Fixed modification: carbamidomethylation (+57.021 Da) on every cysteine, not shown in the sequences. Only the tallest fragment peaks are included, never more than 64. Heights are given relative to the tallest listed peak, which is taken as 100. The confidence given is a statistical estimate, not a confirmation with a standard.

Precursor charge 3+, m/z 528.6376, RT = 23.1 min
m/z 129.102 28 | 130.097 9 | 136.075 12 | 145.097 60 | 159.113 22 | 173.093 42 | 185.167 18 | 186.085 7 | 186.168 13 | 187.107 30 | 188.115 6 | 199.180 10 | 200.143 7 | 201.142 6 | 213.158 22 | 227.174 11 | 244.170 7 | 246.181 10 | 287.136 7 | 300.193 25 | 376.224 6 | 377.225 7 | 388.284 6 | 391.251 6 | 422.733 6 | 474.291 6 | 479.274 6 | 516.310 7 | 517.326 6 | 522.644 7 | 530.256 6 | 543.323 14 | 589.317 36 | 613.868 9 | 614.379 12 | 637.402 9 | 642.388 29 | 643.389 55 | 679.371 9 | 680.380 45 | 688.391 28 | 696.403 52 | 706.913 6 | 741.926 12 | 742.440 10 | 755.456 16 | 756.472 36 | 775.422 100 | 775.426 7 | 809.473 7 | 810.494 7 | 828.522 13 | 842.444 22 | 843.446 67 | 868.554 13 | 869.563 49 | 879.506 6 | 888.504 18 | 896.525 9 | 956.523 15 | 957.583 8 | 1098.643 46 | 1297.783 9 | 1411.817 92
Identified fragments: y2 +VK 246.181; y4 +DL 474.291; y5 +D 589.317; y6 +V 688.391; y7 +S 775.422; y8 +L 888.504; y10 +PL 1098.643; y11++ +K 613.868; y12 +A 1297.783; y13 +N 1411.817; y14++ +A 741.926; b2 +TA 173.093; b3 +N 287.136; b7 696.403; b8 +L 809.473; b9 +S 896.525; y1-H2O 129.102; b7-NH3 679.371; b9-NH3 879.506; a2 145.097; prec-H2O+++ 522.644; int. SV-CO 159.113; int. SV 187.107; int. LL-CO 199.180; int. LV 213.158; int. LL 227.174; int. LSV 300.193
Candidate peptides:
1) TANAKPLLSVDDLVK (confidence 0.99)
Modifications: none | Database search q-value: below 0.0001

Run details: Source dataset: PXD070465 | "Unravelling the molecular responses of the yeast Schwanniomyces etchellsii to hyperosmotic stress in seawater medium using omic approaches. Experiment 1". Cells lysed, protein cleaned on 1D SDS-PAGE gel, trypsin digestion; nanoLC C18, 45 min gradient, TripleTOF 6600plus in SWATH mode, spectral library from gel slices. Recorded for this sample: organism: Schwanniomyces etchellsii; strain: CECT 11406; material: yeast cells. Enzyme used for proteolysis: trypsin. The spectra were recorded on TripleTOF 6600+.